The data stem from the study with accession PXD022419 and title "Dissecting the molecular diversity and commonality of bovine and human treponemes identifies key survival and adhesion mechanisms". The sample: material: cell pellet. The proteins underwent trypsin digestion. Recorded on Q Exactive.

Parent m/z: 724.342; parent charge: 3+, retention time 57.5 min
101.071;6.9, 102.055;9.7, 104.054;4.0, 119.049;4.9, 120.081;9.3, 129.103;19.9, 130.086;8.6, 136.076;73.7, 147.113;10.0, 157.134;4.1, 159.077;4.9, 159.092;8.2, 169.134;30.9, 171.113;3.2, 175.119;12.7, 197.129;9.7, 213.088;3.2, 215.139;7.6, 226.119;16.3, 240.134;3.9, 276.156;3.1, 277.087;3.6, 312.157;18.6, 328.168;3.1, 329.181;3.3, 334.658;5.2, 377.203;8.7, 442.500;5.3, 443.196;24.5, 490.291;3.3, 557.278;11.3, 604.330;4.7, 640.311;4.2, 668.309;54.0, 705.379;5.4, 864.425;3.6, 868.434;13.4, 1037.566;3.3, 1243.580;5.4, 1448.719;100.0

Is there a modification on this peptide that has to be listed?
Yes (oxidation on M11).

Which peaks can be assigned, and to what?
| m/z | ion |
|---|---|
| 101.071 | immonium Q |
| 102.055 | immonium E |
| 104.054 | immonium M |
| 129.103 | y(1)-H2O |
| 130.086 | y(1)-NH3 |
| 136.076 | immonium Y |
| 147.113 | y(1) |
| 169.134 | internal PV-CO |
| 197.129 | internal PV |
| 213.088 | internal DP |
| 215.139 | internal LT |
| 226.119 | internal PQ |
| 276.156 | y(2) |
| 277.087 | internal EM(ox) |
| 312.157 | internal PVD |
| 328.168 | b(3) |
| 329.181 | internal TNL |
| 377.203 | y(3) |
| 443.196 | b(4) |
| 490.291 | y(4) |
| 604.330 | y(5) |
| 640.311 | a(6) |
| 668.309 | b(6) |
| 705.379 | y(6) |
| 864.425 | b(8) |
| 868.434 | y(7) |
| 1243.580 | y(10)-CH4SO |

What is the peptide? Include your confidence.
MPVDPQPVYEM(ox)YTNLTEK
Est. probability: 0.99
Alternatives: -

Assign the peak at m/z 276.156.
The ion y(2) gives the peak at m/z 276.156; it corresponds to the last 2 residues (EK), charge 1+.